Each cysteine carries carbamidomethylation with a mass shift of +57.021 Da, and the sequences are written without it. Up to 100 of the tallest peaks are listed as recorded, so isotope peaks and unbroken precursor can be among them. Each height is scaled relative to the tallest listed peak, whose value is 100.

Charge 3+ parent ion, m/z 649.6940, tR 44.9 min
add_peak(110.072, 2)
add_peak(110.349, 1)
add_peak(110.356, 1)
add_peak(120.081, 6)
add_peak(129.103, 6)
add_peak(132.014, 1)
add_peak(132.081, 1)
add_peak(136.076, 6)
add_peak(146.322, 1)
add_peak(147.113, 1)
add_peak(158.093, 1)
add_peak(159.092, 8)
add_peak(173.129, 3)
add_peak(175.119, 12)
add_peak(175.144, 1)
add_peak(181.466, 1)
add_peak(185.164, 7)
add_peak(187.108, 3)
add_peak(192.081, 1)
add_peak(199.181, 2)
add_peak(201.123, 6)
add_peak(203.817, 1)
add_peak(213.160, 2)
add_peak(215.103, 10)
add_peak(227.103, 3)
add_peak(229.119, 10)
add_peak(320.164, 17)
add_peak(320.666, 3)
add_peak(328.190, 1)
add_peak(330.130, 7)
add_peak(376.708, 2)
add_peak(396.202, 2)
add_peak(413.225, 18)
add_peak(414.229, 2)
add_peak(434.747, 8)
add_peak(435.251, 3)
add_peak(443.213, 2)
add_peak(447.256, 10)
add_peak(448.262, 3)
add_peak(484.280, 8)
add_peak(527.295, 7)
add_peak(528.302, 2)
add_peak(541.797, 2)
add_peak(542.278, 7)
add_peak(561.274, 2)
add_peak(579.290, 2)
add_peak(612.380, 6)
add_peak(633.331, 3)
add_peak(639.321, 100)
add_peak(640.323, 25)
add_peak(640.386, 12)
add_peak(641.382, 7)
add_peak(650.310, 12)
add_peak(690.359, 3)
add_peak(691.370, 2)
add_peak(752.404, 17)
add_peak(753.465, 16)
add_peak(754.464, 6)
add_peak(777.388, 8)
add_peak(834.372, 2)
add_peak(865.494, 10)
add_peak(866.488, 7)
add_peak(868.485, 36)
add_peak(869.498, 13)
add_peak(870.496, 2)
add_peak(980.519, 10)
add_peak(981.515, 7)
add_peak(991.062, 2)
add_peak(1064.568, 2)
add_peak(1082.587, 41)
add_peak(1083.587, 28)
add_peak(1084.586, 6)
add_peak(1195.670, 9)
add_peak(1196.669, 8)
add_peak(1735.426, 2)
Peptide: RPVSSIIDVDILPETHR
How sure: 99%
Modified residues: none
Chemical formula: C85H143N25O27
Calculated mass: 1946.0585 Da
Precursor error: +0.8 ppm
Source protein: Partitioning defective 6 homolog beta (PARD6B, Q9BYG5)
Interpreted peaks:
175.119	y1
413.225	y3
542.278	y4
639.321	y5
320.164	y5 2+
752.404	y6
376.708	y6 2+
865.494	y7
980.519	y8
527.295	b5
640.386	b6
753.465	b7
868.485	b8
434.747	b8 2+
484.280	b9 2+
1082.587	b10
541.797	b10 2+
1195.670	b11
158.093	y1-NH3
396.202	y3-NH3
1064.568	b10-H2O
612.380	a6
173.129	int. SI-CO
187.108	int. VS
201.123	int. SI
215.103	int. DV
227.103	int. PE
229.119	int. ID
328.190	int. IDV
330.130	int. DVD
443.213	int. IDVD
110.072	H immonium
320.666	y5 2+ iso1
414.229	y3 iso1
435.251	b8 2+ iso1
528.302	b5 iso1
640.323	y5 iso1
754.464	b7 iso1
981.515	y8 iso1
1083.587	b10 iso1
1084.586	b10 iso2
1196.669	b11 iso1

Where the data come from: Sample source (organism): Homo sapiens. Fragmented using HCD.